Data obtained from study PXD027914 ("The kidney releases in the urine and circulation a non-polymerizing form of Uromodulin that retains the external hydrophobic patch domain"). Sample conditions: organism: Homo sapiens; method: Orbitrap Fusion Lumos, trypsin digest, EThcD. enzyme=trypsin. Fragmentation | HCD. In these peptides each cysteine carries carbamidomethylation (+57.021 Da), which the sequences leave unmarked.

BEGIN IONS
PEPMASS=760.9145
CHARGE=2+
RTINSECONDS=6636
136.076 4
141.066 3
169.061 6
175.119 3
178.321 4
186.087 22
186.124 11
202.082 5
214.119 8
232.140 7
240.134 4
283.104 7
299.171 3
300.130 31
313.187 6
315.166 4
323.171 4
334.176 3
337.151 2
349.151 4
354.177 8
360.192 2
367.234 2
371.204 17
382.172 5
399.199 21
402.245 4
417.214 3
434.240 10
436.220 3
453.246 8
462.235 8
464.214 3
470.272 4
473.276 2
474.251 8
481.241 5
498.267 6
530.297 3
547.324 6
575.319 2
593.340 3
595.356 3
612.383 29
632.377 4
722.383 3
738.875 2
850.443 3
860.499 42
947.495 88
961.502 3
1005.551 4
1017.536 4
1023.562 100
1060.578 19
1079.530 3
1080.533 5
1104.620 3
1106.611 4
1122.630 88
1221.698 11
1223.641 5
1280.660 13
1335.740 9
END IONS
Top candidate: GQNVVYTFPLGIGR
Probability correct: 0.99
Formula: C70H109N19O19
Calculated monoisotopic mass: 1519.8147 Da
Mass error: -0.2 ppm
Matched intensity: 63%
Cleavages seen: 9 of 13
Measured neutral mass: 1519.814 Da
Interpreted peaks:
175.119 → y1
232.140 → y2
402.245 → y4
612.383 → y6
860.499 → y8
1023.562 → y9
1122.630 → y10
1221.698 → y11
1335.740 → y12
186.087 → b2
300.130 → b3
399.199 → b4
498.267 → b5
595.356 → y6-NH3
1005.551 → y9-H2O
1104.620 → y10-H2O
169.061 → b2-NH3
283.104 → b3-NH3
382.172 → b4-NH3
481.241 → b5-NH3
371.204 → a4
470.272 → a5
186.124 → NV-CO internal
214.119 → NV internal
313.187 → NVV internal
136.076 → Imm-Y